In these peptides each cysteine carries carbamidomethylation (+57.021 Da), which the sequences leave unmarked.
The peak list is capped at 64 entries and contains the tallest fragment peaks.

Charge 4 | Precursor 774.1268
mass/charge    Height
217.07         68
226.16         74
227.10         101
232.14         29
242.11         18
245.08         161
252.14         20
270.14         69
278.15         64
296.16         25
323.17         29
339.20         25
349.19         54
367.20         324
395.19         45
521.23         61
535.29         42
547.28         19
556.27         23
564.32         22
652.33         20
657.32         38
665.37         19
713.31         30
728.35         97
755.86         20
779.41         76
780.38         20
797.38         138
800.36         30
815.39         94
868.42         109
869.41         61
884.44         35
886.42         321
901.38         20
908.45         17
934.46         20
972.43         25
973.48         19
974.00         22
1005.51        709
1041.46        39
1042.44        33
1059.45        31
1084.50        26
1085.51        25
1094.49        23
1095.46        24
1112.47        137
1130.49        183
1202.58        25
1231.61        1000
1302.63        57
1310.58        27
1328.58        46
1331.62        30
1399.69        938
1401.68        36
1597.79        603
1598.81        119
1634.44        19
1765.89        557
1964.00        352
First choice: DEPKNESTASAPTPAPTPAPEPENTGFKGR
Assignment confidence: near certain
Mods: none
Molecular formula: C132H205N37O49
Backbone bonds with an ion: 18 of 29
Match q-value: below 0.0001
Protein match: Acetyltransferase component of pyruvate dehydrogenase complex (SMACR_09047, A0A8S8ZK53)
Residues: 138-167
Organism: Sordaria macrospora
Order taken from the database: D1-E2, P3-E6, S7-T8, P12-T13, P14-A15, P20-E21, G26-K28, G29-R30
Peak assignments:
  226.16 internal-PK
  227.10 b4-NH3++
  232.14 y2
  245.08 b2
  252.14 internal-APT-H2O
  270.14 internal-APT
  278.15 internal-PTP-H2O
  296.16 internal-PTP
  367.20 internal-APTP
  395.19 internal-PAPE
  521.23 b10-H2O++
  535.29 internal-PAPTPA
  556.27 internal-PKNES
  564.32 y5
  657.32 internal-PKNEST
  665.37 y6
  713.31 b6
  779.41 y7
  797.38 b16++
  901.38 b8
  908.45 y8
  972.43 b9
  973.48 y19-H2O++
  974.00 y19-NH3++
  1005.51 y9
  1041.46 b10-H2O
  1042.44 b10-NH3
  1059.45 b10
  1084.50 b22-H2O++
  1112.47 b11-H2O
  1130.49 b11
  1231.61 y11
  1302.63 y12
  1310.58 b13-H2O
  1328.58 b13
  1399.69 y13
  1597.79 y15
  1765.89 y17
  1964.00 y19

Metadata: In terms of species, the sample is from Sordaria macrospora. Sample details: strain: R19027 (wild type); genotype: wild type; genome: PRJNA391581; material: mycelium; time: 7 days; medium: BMM liquid medium; method: trypsin digestion, pH 8. Proteolysis was carried out with trypsin.